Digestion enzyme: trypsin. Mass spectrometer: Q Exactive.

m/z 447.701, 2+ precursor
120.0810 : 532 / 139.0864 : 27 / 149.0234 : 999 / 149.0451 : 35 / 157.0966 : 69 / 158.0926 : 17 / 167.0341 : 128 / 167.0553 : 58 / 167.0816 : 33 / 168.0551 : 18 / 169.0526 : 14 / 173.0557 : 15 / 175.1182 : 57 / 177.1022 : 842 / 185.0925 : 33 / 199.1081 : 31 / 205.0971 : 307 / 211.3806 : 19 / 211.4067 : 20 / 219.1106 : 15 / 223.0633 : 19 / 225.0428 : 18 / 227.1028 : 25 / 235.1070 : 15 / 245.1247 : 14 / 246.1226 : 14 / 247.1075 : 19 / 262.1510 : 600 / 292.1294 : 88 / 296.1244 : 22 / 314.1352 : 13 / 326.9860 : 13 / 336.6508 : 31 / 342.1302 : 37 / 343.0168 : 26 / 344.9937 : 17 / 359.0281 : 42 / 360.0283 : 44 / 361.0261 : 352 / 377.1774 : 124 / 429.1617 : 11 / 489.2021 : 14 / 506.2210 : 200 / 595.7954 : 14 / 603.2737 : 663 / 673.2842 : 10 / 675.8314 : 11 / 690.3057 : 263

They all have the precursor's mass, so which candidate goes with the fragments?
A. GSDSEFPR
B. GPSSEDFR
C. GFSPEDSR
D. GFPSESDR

Option C.

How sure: confident
Marked peaks: 120.0810: Imm-F | 157.0966: int SP-CO | 158.0926: y1-NH3 | 167.0816: int SP-H2O | 175.1182: y1 | 177.1022: a2 | 185.0925: int SP | 199.1081: int PE-CO | 205.0971: b2 | 227.1028: int PE | 235.1070: int FS | 245.1247: y2-NH3 | 262.1510: y2 | 292.1294: b3 | 296.1244: int SPE-H2O | 314.1352: int SPE | 336.6508: y6-H2O^2 | 342.1302: int PED | 377.1774: y3 | 429.1617: int SPED | 506.2210: y4 | 603.2737: y5 | 673.2842: y6-NH3 | 690.3057: y6